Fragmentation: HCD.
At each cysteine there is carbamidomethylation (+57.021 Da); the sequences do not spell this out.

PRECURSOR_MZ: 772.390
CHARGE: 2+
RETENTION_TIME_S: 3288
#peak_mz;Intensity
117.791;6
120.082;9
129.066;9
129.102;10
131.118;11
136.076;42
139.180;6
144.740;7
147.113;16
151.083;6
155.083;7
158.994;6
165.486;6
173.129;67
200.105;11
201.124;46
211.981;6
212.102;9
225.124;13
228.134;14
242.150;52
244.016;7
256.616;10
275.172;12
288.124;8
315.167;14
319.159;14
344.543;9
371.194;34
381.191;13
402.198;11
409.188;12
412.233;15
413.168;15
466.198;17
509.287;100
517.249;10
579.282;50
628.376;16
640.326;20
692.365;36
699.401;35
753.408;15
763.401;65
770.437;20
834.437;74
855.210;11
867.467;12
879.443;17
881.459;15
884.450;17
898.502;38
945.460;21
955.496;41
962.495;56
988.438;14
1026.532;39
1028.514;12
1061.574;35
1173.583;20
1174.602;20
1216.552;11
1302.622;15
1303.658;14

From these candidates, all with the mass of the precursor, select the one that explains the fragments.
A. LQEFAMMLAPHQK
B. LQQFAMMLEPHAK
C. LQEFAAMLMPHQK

C, i.e. LQEFAAMLMPHQK. Ion matches (b and y): 10 for A, 3 for B and 13 for C.

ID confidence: near certain
What each peak is: y1+ at 147.113, y2+ at 275.172, y3+ at 412.233, y4+ at 509.287, y5+ at 640.326, y6+ at 753.408, y7+ at 884.450, y8+ at 955.496, y9+ at 1026.532, y10+ at 1173.583, y11+ at 1302.622, b2+ at 242.150, b3+ at 371.194, y1-H2O+ at 129.102, b2-NH3+ at 225.124, imm(F) at 120.082